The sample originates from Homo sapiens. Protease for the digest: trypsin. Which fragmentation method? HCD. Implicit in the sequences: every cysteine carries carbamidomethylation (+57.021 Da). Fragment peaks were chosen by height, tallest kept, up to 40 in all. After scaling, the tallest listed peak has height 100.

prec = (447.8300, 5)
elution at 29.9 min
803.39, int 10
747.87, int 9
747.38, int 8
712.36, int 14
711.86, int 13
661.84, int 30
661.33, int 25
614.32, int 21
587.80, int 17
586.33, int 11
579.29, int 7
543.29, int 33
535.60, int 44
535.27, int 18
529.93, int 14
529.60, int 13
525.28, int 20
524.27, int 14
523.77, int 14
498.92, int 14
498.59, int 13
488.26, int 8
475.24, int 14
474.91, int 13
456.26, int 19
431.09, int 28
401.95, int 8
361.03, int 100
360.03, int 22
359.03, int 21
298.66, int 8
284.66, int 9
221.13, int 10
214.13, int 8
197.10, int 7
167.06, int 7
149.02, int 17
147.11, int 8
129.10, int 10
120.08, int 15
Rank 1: GRLESAQATFQAHRDKYEK - very strong
Chemical formula: C96H151N31O31
Calculated monoisotopic mass: 2234.1192 Da
Precursor error: -2.5 ppm
Source protein: Arfaptin-2 (ARFIP2, P53365)
Order not fixed by the main ion series: G1-R2, L3-E4, H13-E18
Marked peaks:
147.11 y1
488.26 y7^2+
523.77 y8^2+
587.80 y9^2+
661.33 y10^2+
711.86 y11^2+
474.91 y11^3+
747.38 y12^2+
498.59 y12^3+
214.13 b2
456.26 b4
543.29 b5
614.32 b6
129.10 y1-H2O
579.29 y9-NH3^2+
197.10 b2-NH3
525.28 b5-H2O
298.66 b6-H2O^2+
586.33 a6
120.08 imm. F
475.24 y11^3+ iso1
498.92 y12^3+ iso1
524.27 y8^2+ iso1
661.84 y10^2+ iso1
712.36 y11^2+ iso1
747.87 y12^2+ iso1